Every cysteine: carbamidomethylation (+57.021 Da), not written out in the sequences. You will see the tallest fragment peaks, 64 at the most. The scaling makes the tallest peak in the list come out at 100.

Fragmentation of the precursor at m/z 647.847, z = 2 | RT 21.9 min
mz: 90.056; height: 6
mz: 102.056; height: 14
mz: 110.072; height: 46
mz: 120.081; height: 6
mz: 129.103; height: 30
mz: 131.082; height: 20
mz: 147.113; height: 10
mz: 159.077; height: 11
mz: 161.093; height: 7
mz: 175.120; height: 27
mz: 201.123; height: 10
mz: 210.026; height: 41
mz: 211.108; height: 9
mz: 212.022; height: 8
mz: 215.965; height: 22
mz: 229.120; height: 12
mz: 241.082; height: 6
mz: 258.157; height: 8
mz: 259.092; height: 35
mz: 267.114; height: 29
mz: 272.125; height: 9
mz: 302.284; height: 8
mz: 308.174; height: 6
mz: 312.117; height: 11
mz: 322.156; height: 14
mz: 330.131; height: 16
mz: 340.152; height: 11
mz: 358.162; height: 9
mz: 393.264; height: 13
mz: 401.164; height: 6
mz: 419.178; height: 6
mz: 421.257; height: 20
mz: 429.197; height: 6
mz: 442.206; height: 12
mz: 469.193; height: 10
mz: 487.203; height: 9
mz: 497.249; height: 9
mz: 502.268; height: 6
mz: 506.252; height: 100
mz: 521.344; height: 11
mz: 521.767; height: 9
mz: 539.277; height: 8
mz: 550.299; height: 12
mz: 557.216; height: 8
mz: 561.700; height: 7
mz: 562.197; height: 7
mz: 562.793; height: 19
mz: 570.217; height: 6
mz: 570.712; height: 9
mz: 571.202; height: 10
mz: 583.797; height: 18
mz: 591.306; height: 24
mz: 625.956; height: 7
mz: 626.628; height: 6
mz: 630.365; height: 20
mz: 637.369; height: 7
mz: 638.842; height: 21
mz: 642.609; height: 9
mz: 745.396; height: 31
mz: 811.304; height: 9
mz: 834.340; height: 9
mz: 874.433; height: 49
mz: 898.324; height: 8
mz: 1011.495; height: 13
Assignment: LGIHEDAANRAK
Certainty: high
Mods: none
Monoisotopic mass: 1293.6789 Da
Intensity explained: 47%
Backbone bonds with an ion: 8 of 11
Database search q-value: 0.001
Neutral mass: 1293.679 Da
Fragment matches: 102.056: imm E, 110.072: imm H, 129.103: y1-H2O, 147.113: y1, 201.123: y2-NH3, 308.174: GIH internal, 393.264: a4, 421.257: b4, 497.249: y9-H2O²⁺, 506.252: y9²⁺, 539.277: b10²⁺, 550.299: b5, 562.793: y10²⁺, 591.306: y11²⁺, 630.365: y6, 638.842: prec-H2O²⁺, 745.396: y7, 874.433: y8, 1011.495: y9

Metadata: The specimen is from Ectocarpus siliculosus. Conditions of this sample: strain: Ec32; material: histones from isolated nuclei; extract: acid-extracted histones, SDS-PAGE gel band, protease digest. Proteins were proteolysed with trypsin. Fragment spectra were generated by HCD and measured on Q Exactive HF-X.